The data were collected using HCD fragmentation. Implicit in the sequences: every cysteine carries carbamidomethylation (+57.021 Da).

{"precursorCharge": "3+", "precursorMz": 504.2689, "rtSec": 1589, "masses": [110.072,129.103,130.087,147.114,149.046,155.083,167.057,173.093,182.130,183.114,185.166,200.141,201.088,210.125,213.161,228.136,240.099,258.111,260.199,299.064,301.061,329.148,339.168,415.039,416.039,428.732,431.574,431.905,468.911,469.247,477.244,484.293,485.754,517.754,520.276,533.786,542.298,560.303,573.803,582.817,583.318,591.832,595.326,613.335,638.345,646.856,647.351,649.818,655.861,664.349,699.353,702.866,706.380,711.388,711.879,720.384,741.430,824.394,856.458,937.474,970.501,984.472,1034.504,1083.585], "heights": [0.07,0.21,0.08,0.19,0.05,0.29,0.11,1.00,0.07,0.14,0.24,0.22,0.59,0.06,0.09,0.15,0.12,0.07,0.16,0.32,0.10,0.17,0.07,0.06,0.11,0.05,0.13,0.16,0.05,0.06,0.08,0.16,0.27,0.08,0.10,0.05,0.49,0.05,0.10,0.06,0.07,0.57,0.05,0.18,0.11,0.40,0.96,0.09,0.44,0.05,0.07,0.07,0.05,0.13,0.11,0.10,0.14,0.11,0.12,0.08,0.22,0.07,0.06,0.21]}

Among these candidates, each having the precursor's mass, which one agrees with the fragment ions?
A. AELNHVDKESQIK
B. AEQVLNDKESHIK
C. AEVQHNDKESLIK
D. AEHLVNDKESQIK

Option B: AEQVLNDKESHIK. Looking at matched b and y ions, we get 8 for A, 16 for B, 7 for C and 6 for D.

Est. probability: 99%
Ions assigned: 110.072 imm. H; 129.103 y1-H2O; 130.087 y1-NH3; 147.114 y1; 173.093 a2; 185.166 VL-CO internal; 200.141 QV-CO internal; 201.088 b2; 213.161 VL internal; 228.136 QV internal; 240.099 EQ-H2O internal; 258.111 EQ internal; 260.199 y2; 329.148 b3; 428.732 y7++; 477.244 y8-NH3++; 484.293 y4; 485.754 y8++; 533.786 y9-NH3++; 542.298 y9++; 583.318 y10-NH3++; 591.832 y10++; 595.326 y5-H2O; 613.335 y5; 646.856 y11-H2O++; 647.351 y11-NH3++; 655.861 y11++; 720.384 y12++; 741.430 y6; 856.458 y7; 970.501 y8; 1083.585 y9